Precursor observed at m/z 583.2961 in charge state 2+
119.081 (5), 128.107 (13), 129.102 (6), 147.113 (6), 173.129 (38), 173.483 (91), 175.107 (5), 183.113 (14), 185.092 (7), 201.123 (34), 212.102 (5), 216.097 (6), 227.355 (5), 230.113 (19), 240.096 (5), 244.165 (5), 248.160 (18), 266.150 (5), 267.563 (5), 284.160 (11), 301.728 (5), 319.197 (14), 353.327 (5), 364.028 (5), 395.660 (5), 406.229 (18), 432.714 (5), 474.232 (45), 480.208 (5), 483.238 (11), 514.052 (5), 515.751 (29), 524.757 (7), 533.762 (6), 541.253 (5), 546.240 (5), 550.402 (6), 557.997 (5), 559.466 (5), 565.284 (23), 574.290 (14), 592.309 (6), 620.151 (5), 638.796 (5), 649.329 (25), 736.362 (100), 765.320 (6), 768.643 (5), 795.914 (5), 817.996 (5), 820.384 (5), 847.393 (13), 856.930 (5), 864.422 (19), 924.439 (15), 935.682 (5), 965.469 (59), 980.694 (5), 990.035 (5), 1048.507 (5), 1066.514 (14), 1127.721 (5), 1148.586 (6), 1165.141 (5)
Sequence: VTTQSGWSATK
ID confidence: 0.99
Mods: none
Formula: C50H80N14O18
Cleavages seen: 10 of 10
Species: Chlamydomonas reinhardtii
Measured neutral mass: 1164.578 Da
Identified fragments:
y1-18: 129.10
y1: 147.11
a2: 173.13
b2-18: 183.11
b2: 201.12
internal TQ-18: 212.10
internal QS: 216.10
internal TQ: 230.11
y2: 248.16
b3-18: 284.16
y3: 319.20
y4: 406.23
y8^2: 432.71
y9-18^2: 474.23
y9^2: 483.24
y10-18^2: 524.76
y10^2: 533.76
y5: 592.31
y6: 649.33
y7: 736.36
b8: 847.39
y8: 864.42
y9: 965.47
y10-18: 1048.51
y10: 1066.51

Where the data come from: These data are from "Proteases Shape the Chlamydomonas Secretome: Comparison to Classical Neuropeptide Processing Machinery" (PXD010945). Sample: Chlamydomonas reinhardtii. Soluble mating secretome separated by SDS-PAGE, gel slices in-gel digested with trypsin; nanoUPLC C18 reversed-phase, 3-35% acetonitrile gradient, Orbitrap Fusion DDA; Mascot search. Recorded for this sample: material: soluble secretome of mating gametes; extract: SDS-PAGE gel slice, tryptic digest. Peptides were generated by digestion with trypsin. MS instrument: Orbitrap Fusion | fragmentation: HCD.